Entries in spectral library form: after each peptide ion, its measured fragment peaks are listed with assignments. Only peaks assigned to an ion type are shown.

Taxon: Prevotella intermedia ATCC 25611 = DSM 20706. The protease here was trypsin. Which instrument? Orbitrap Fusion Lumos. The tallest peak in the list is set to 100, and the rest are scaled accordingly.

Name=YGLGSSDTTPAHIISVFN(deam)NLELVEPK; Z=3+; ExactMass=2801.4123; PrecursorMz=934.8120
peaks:
(110.071, 43.3) <imm(H)>
(120.081, 35.4) <imm(F)>
(129.102, 45.3) <y1-18>
(130.086, 8.8) <y1-17>
(136.076, 100.0) <imm(Y)>
(143.118, 16.9) <internal GL-28>
(147.113, 22.2) <y1>
(171.113, 20.0) <internal GL>
(193.098, 7.2) <a2>
(199.107, 7.3) <internal TP>
(201.123, 13.5) <internal IS>
(221.092, 65.3) <b2>
(226.155, 14.0) <y2-18>
(228.134, 13.7) <internal NL>
(229.118, 7.5) <internal VE>
(230.077, 10.7) <internal N(deam)N>
(243.135, 7.2) <internal LE>
(244.166, 77.3) <y2>
(258.145, 8.9) <internal LGS>
(306.156, 10.6) <internal PAH>
(334.176, 10.2) <b3>
(343.163, 7.9) <internal N(deam)NL>
(355.198, 46.1) <y3-18>
(373.209, 12.0) <y3>
(391.199, 8.1) <b4>
(419.240, 17.0) <internal PAHI>
(472.277, 11.6) <y4>
(532.325, 16.7) <internal PAHII>
(585.365, 16.1) <y5>
(594.273, 18.7) <b12^2>
(864.374, 8.2) <b9-18>
(941.530, 22.2) <y8>
(961.026, 7.8) <y17^2>
(1032.473, 8.1) <b11-18>
(1050.473, 9.7) <b11>
(1056.560, 31.4) <y9>
(1163.108, 8.7) <y21^2>
(1203.624, 38.7) <y10>
(1235.125, 12.2) <y23^2>
(1302.693, 8.6) <y11>
(1389.727, 24.0) <y12>
(1390.731, 25.5) <y12 13C>
(1502.806, 24.9) <y13>
(1615.880, 7.7) <y14>
//
Probability: 0.95